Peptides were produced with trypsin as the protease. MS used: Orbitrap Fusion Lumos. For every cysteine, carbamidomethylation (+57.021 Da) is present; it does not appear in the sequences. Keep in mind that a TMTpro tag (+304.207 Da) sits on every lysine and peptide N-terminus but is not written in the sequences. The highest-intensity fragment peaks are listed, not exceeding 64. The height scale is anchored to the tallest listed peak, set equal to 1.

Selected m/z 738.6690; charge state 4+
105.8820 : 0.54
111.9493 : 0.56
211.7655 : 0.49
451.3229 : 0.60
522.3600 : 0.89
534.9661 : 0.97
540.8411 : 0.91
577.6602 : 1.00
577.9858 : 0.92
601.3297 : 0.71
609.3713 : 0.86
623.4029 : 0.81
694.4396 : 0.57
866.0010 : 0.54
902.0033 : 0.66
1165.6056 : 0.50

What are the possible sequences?
  SKQQHQEQQALQQSATAK: 99%

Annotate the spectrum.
{"b9(3+)": 577.6602, "b8(3+)": 534.9661, "b4(2+)": 540.8411, "y2": 522.3600, "b5(2+)": 609.3713, "y3": 623.4029, "b10(3+)": 601.3297, "y1": 451.3229, "y4": 694.4396}

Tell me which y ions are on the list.
y1, y2, y3 and y4.

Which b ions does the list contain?
b4, b5, b8, b9 and b10.